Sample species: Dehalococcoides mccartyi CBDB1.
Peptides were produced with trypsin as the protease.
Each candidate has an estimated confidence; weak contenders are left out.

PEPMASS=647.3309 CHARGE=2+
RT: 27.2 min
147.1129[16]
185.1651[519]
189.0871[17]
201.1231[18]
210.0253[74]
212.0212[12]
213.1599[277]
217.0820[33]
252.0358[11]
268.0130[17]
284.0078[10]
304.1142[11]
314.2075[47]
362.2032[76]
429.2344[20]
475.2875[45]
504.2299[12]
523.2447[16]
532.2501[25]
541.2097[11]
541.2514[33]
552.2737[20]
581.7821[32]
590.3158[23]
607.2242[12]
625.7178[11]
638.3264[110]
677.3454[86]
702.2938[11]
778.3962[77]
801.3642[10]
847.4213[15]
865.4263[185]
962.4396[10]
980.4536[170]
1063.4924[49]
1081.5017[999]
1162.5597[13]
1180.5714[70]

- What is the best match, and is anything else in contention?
  IVTDSTSDISQK (almost certain, 99%)

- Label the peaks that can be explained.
  - 1081.5017: y10
- 185.1651: a2
- 213.1599: b2
- 865.4263: y8
- 980.4536: y9
- 638.3264: prec-H2O 2+
- 677.3454: y6
- 778.3962: y7
- 362.2032: y3
- 1180.5714: y11
- 1063.4924: y10-H2O
- 314.2075: b3
- 475.2875: y4
- 217.0820: int(TD)
- 541.2514: y10 2+
- 581.7821: y11-H2O 2+
- 532.2501: y10-H2O 2+
- 590.3158: y5
- 429.2344: b4
- 201.1231: int(VT)
- 189.0871: int(ST)
- 147.1129: y1
- 847.4213: y8-H2O
- 1162.5597: y11-H2O
- 304.1142: int(TDS)
- 962.4396: y9-H2O
- 801.3642: b8-H2O

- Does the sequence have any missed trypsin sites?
  None.

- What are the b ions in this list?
  b2, b3 and b4.

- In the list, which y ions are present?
  y1, y3, y4, y5, y6, y7, y8, y9, y10 and y11.